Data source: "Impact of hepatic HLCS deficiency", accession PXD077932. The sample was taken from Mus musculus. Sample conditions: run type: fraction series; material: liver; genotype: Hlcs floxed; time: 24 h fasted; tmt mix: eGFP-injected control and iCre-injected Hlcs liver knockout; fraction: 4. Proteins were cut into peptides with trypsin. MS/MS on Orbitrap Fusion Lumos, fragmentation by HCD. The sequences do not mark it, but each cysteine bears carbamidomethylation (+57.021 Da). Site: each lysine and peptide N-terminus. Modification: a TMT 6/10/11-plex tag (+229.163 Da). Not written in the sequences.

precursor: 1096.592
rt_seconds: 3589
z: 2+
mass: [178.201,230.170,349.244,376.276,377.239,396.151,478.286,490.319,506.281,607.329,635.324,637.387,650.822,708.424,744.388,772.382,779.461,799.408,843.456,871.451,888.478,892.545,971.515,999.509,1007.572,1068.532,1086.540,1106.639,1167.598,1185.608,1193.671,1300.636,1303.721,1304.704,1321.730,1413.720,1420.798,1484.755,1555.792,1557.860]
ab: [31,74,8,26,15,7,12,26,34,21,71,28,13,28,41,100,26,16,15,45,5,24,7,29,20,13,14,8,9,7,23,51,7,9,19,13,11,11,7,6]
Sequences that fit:
1. FEEHVQSVDIAAFNK 0.99
PTMs: only the fixed ones
Bond coverage: 14 of 14
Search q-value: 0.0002
Residues the ladder does not order: none
Peak identities: 230.170: tag ion | 349.244: a1 | 376.276: y1 | 377.239: b1 | 396.151: int(EEH) | 478.286: a2 | 490.319: y2 | 506.281: b2 | 607.329: a3 | 635.324: b3 | 637.387: y3 | 650.822: b9^2 | 708.424: y4 | 744.388: a4 | 772.382: b4 | 779.461: y5 | 843.456: a5 | 871.451: b5 | 892.545: y6 | 971.515: a6 | 999.509: b6 | 1007.572: y7 | 1068.532: b7-H2O | 1086.540: b7 | 1106.639: y8 | 1167.598: b8-H2O | 1185.608: b8 | 1193.671: y9 | 1300.636: b9 | 1303.721: y10-H2O | 1304.704: y10-NH3 | 1321.730: y10 | 1413.720: b10 | 1420.798: y11 | 1484.755: b11 | 1555.792: b12 | 1557.860: y12